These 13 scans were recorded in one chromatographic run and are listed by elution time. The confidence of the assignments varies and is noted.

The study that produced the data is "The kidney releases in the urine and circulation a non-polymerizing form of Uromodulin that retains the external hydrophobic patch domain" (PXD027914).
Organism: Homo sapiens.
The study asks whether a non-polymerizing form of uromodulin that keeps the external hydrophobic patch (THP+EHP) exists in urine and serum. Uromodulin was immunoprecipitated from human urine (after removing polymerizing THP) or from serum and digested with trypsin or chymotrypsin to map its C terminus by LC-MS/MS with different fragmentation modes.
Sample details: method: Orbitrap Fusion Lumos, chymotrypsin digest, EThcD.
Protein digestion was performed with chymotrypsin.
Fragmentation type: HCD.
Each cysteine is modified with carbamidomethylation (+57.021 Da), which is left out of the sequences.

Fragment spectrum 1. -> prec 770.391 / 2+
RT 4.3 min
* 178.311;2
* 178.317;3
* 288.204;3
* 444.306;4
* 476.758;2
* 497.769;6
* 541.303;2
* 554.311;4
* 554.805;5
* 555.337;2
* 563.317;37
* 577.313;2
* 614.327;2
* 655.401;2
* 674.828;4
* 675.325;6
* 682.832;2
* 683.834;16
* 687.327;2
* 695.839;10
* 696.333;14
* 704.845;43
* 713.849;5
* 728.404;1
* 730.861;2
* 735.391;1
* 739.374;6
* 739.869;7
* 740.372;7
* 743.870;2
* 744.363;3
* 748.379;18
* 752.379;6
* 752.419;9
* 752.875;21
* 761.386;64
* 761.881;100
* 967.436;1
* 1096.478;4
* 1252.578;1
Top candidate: QGNDHSATRERRL
How sure: 85%
Also possible: n/a
Modified residues: none
Formula: C60H102N26O22
Monoisotopic mass: 1538.7662 Da
Protein: Inter-alpha-trypsin inhibitor heavy chain H4 (ITIH4, Q14624)
Species: Homo sapiens
Cleavage: one end was not made by the enzyme
Peak labels: y2 at 288.204 | y3 at 444.306 | y9-H2O++ at 554.311 | y9-NH3++ at 554.805 | y4-H2O at 555.337 | y9++ at 563.317 | b12-H2O++ at 695.839 | b12-NH3++ at 696.333 | b12++ at 704.845 | precursor-H2O++ at 761.386 | precursor-NH3++ at 761.881 | b9 at 967.436 | b10 at 1096.478 | b11 at 1252.578

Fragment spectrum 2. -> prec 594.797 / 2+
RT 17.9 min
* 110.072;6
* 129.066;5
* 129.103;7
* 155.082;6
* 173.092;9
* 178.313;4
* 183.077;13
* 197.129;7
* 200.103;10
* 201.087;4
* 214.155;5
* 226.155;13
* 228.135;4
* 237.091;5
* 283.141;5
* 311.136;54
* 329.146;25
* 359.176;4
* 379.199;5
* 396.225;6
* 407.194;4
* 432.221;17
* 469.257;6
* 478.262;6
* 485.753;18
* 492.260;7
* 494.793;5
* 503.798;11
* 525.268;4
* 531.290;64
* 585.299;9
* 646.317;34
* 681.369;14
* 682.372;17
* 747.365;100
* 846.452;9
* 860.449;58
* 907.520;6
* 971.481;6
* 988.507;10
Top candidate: EAQITDVRQE
How sure: 99%
Also possible: n/a
Modified residues: none
Formula: C48H81N15O20
Monoisotopic mass: 1187.5782 Da
Protein: Keratin, type I cytoskeletal 9 (KRT9, P35527)
Species: Homo sapiens
Cleavage: one end was not made by the enzyme
Peak labels: a2 at 173.092 | b2-H2O at 183.077 | int. AQ at 200.103 | b2 at 201.087 | b3-H2O at 311.136 | b3 at 329.146 | y3 at 432.221 | y8-H2O++ at 485.753 | b5-H2O at 525.268 | y4 at 531.290 | y5 at 646.317 | y6 at 747.365 | y7 at 860.449 | y8-NH3 at 971.481 | y8 at 988.507

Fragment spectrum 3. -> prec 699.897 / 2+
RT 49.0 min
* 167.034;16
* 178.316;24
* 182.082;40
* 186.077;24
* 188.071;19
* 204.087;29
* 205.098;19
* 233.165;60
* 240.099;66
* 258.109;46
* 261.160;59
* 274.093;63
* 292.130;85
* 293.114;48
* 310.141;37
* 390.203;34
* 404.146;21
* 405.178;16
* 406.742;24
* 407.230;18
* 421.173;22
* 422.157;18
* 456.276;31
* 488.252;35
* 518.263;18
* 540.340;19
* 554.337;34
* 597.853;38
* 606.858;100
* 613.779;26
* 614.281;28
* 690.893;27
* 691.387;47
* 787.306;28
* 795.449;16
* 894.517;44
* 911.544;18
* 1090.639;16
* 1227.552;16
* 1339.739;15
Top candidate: RVVRATEVPVSW
How sure: 90%
Also possible: n/a
Modified residues: none
Formula: C63H103N19O17
Monoisotopic mass: 1397.7779 Da
Cleavage: one end was not made by the enzyme
Peak labels: y1 at 205.098 | y2 at 292.130 | b7++ at 406.742 | b8++ at 456.276 | y4 at 488.252 | b10++ at 554.337 | b11++ at 597.853 | precursor-H2O++ at 690.893 | precursor-NH3++ at 691.387 | b7-NH3 at 795.449 | b8-NH3 at 894.517 | b8 at 911.544 | b10-NH3 at 1090.639

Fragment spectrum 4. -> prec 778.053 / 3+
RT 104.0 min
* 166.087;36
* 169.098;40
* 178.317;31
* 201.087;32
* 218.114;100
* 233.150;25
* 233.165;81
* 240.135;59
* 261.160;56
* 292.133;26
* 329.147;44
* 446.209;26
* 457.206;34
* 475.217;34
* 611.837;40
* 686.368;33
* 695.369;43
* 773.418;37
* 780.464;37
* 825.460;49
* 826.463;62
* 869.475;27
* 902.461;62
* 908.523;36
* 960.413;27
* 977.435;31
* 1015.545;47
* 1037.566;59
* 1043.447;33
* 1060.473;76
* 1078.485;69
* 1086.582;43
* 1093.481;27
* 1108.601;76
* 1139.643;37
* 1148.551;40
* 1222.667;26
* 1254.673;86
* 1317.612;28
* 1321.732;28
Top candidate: LFSDGNSQGATPAAIEKAVQEAQ
How sure: 90%
Also possible: n/a
Modified residues: none
Formula: C99H158N28O37
Monoisotopic mass: 2331.1343 Da
Protein: Collagen alpha-1(VI) chain (COL6A1, P12109)
Species: Homo sapiens
Cleavage: one end was not made by the enzyme
Peak labels: int. PA at 169.098 | y2-NH3 at 201.087 | y2 at 218.114 | a2 at 233.165 | int. PAA at 240.135 | b2 at 261.160 | y3-H2O at 329.147 | y4-H2O at 457.206 | y4 at 475.217 | y7 at 773.418 | y8 at 902.461 | b10-NH3 at 960.413 | b10 at 977.435 | y9 at 1015.545 | b11-H2O at 1060.473 | b11 at 1078.485 | y10 at 1086.582 | y12 at 1254.673 | b14 at 1317.612

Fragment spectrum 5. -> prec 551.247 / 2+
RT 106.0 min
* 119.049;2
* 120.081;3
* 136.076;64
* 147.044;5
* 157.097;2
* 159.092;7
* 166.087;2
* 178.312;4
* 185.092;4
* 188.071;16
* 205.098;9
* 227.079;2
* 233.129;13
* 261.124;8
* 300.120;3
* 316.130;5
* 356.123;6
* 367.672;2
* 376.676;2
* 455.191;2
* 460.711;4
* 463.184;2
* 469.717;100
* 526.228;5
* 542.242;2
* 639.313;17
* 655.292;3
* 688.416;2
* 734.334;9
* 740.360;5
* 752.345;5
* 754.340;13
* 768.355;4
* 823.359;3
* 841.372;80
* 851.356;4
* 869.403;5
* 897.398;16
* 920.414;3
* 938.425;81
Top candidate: YPSDIAVEW, carrying a sodium ion in place of a proton (+21.982 Da) at an undetermined site
How sure: 90%
Also possible: n/a
Peak labels: Y immonium at 136.076 | int. PS-CO at 157.097 | W immonium at 159.092 | int. PS at 185.092 | y1 at 205.098 | a2 at 233.129 | b2 at 261.124 | int. PSD at 300.120 | y2 at 356.123 | y3 at 455.191 | b4 at 463.184 | y4 at 526.228 | precursor-H2O++ at 542.242 | y5 at 639.313 | y6 at 754.340 | y7-H2O at 823.359 | y7 at 841.372 | a8 at 869.403 | b8 at 897.398 | y8-H2O at 920.414 | y8 at 938.425

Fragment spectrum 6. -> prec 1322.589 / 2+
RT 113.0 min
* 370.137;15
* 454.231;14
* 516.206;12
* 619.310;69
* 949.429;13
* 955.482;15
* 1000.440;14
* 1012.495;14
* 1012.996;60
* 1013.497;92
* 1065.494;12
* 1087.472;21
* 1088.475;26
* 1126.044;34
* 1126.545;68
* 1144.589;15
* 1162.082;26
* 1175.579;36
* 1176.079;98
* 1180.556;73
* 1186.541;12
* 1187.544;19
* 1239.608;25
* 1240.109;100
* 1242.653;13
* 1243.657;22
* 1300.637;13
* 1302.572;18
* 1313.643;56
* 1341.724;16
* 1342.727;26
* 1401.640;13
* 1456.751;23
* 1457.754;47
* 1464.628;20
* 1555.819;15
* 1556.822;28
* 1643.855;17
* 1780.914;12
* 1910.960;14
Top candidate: ESNGQPEN(+0.98)NYKTTPPVLDSDGSFF
How sure: 35%
Also possible: ESNGQPENN(+0.98)YKTTPPVLDSDGSFF (25%)
Peak labels, taking the likeliest candidate: b4-H2O at 370.137 | b5 at 516.206 | y10-H2O at 1065.494 | y11 at 1180.556 | b13 at 1464.628

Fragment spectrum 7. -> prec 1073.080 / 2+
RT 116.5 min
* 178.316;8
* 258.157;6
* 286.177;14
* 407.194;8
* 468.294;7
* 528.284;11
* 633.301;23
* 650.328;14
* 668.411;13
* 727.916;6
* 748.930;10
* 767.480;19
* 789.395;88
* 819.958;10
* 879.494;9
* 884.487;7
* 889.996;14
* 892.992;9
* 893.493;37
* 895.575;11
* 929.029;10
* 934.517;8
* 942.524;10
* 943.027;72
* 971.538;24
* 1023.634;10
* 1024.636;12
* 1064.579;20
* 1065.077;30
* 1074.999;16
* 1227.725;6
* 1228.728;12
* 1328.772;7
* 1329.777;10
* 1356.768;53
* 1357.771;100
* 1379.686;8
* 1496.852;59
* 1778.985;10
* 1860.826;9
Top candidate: RTPITVVKQGFEPPSFVGW
How sure: 99%
Also possible: n/a
Modified residues: none
Formula: C102H153N25O26
Monoisotopic mass: 2144.1419 Da
Cleavage: one end was not made by the enzyme
Peak labels: b2 at 258.157 | b4 at 468.294 | int. PPSFV at 528.284 | b6 at 668.411 | b7 at 767.480 | y7 at 789.395 | b16++ at 892.992 | b8 at 895.575 | b17++ at 942.524 | b9 at 1023.634 | b9 M+1 at 1024.636 | b11 at 1227.725 | a12 at 1328.772 | a12 M+1 at 1329.777 | b12 at 1356.768

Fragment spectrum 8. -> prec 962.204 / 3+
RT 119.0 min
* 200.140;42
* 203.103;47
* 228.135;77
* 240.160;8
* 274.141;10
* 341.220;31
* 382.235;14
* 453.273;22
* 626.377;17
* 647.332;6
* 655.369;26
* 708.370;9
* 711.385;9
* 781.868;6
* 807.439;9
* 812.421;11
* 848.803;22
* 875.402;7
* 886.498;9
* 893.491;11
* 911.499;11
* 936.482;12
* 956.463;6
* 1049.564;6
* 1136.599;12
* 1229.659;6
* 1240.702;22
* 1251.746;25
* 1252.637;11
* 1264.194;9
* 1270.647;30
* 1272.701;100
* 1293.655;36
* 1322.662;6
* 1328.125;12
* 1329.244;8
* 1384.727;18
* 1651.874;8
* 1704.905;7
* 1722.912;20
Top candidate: NIIPASTGAAKAVGKVIPELNGKLTGM(+15.99)AF
How sure: 60%
Also possible: n/a
Peak labels: a2 at 200.140 | b2 at 228.135 | b3 at 341.220 | int. IPEL at 453.273 | y12++ at 647.332 | b9-H2O at 807.439 | y26+++ at 848.803 | y17-H2O++ at 886.498 | y12-CH4SO at 1229.659 | y26-CH4SO++ at 1240.702 | y26-NH3++ at 1264.194 | y26++ at 1272.701 | y12 at 1293.655 | y27++ at 1329.244

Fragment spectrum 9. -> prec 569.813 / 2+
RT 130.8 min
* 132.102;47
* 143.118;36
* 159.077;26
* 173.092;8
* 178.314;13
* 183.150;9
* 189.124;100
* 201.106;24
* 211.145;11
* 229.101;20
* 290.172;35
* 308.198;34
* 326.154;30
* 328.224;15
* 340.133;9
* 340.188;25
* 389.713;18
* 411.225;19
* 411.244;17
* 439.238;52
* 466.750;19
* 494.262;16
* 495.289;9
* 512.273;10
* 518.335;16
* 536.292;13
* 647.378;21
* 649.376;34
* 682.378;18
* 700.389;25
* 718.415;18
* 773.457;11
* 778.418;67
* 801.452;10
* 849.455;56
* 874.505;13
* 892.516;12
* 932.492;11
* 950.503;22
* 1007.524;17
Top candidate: MPPLPLEATGL
How sure: 90%
Also possible: PMPLPLEATGL (10%)
Two adjacent residues could be the other way round.
Modified residues: none
Formula: C52H87N11O15S
Monoisotopic mass: 1137.6104 Da
Protein: Monocyte differentiation antigen CD14 (CD14, P08571)
Species: Homo sapiens
Cleavage: one end was not made by the enzyme
Peak labels, taking the likeliest candidate: y1 at 132.102 | int. TG at 159.077 | int. AT at 173.092 | int. PL-CO at 183.150 | y2 at 189.124 | a2 at 201.106 | int. PL at 211.145 | b2 at 229.101 | y3 at 290.172 | int. PPL at 308.198 | b3 at 326.154 | int. PLE at 340.188 | int. PLEA at 411.225 | a4 at 411.244 | b4 at 439.238 | int. PLEAT at 512.273 | int. PPLPL at 518.335 | b5 at 536.292 | int. PPLPLE at 647.378 | b6 at 649.376 | y7-H2O at 682.378 | y7 at 700.389 | b7 at 778.418 | b8 at 849.455 | y9-H2O at 892.516 | b9-H2O at 932.492 | b9 at 950.503 | b10 at 1007.524

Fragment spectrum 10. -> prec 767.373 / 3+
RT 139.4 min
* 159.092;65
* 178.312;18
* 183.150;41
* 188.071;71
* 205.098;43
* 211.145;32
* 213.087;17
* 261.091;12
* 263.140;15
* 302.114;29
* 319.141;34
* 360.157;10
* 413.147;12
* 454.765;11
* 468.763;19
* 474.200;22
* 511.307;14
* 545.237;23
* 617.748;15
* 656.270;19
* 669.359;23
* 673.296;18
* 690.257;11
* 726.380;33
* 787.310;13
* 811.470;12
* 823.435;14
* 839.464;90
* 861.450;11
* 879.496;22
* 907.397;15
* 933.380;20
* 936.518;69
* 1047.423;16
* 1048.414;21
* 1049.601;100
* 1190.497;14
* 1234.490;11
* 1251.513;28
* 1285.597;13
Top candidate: PLPKSDQIGLPDFNAGAMENW
How sure: 90%
Also possible: n/a
Modified residues: none
Formula: C103H154N26O32S
Monoisotopic mass: 2299.0943 Da
Protein: Aminopeptidase N (ANPEP, P15144)
Species: Homo sapiens
Peak labels: W immonium at 159.092 | a2 at 183.150 | y1 at 205.098 | b2 at 211.145 | int. PD at 213.087 | int. ME at 261.091 | y2-NH3 at 302.114 | y2 at 319.141 | int. PDF at 360.157 | b9++ at 468.763 | int. PDFN at 474.200 | int. PDFNA at 545.237 | int. PKSDQI at 669.359 | y6-NH3 at 690.257 | b17++ at 861.450 | b8 at 879.496 | b9 at 936.518 | b10 at 1049.601 | y11-NH3 at 1234.490 | y11 at 1251.513

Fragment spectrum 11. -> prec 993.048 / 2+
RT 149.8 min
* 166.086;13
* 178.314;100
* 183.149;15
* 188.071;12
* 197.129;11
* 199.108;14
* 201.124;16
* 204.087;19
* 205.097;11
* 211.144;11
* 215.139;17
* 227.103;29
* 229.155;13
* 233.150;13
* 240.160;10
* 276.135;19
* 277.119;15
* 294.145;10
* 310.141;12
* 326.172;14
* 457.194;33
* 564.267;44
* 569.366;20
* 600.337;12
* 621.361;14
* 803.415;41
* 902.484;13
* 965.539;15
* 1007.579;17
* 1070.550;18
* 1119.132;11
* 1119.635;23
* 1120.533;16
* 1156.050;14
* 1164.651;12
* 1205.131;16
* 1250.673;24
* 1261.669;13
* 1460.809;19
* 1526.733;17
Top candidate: LDVTPLSLGIETAGGVMTPL with an M+1 precursor
How sure: 50%
Also possible: VLVSLVESGQAPKASSRAW (10%)
Different peptides fit this precursor.
Peak labels, taking the likeliest candidate: a2 at 201.124 | y2-H2O at 211.144 | y2 at 229.155 | b6-H2O at 621.361 | y11-H2O at 1070.550

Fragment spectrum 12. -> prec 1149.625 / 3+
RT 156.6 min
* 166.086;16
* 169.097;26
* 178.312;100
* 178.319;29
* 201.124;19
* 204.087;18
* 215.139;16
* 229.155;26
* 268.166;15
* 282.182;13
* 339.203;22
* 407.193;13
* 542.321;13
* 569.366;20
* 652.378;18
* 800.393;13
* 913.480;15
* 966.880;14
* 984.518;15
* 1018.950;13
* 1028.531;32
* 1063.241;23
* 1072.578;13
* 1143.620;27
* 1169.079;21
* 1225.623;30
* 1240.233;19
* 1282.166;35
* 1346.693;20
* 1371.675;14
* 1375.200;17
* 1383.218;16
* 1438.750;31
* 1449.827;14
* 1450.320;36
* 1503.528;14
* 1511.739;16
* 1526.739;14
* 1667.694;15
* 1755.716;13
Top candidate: VSSSADPEGHFETPIWIERVVIIGAGKPAAVVL with an M+2 precursor
How sure: 60%
Also possible: n/a
Peak labels: b2-H2O at 169.097 | int. PAAV at 339.203 | y6 at 569.366 | b21++ at 1169.079 | b22++ at 1225.623 | b23++ at 1282.166 | b27++ at 1438.750 | y27++ at 1449.827 | y27++ M+1 at 1450.320

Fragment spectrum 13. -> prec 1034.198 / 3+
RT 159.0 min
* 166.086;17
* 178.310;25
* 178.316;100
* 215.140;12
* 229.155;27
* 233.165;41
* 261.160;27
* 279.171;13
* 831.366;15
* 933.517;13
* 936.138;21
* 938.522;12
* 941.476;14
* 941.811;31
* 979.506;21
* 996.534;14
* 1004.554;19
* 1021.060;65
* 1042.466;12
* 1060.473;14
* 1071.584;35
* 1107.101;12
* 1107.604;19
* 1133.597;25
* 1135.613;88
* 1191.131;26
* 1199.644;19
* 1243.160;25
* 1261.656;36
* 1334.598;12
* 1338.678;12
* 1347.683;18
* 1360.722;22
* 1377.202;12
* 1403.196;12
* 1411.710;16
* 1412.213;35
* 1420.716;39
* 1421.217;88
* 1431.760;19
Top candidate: LFSD(-18.01)GNSQGATPAAIEKAVQEAQRAGIEIF
How sure: 80%
Also possible: n/a
Peak labels: y1 at 166.086 | a2 at 233.165 | b2 at 261.160 | y2 at 279.171 | b8 at 831.366 | y8 at 933.517 | y9 at 1004.554 | y19++ at 1021.060 | b11-H2O at 1042.466 | b11 at 1060.473 | y20++ at 1071.584 | y21++ at 1107.101 | y21++ M+1 at 1107.604 | y10 at 1133.597 | y22++ at 1135.613 | y23-NH3++ at 1191.131 | y23++ at 1199.644 | y24++ at 1243.160 | y11 at 1261.656 | b27-NH3++ at 1338.678 | y12 at 1360.722 | y27++ at 1377.202 | b28-NH3++ at 1403.196 | b28++ at 1411.710 | y28-NH3++ at 1412.213 | y28++ at 1420.716 | y28++ M+1 at 1421.217 | y13 at 1431.760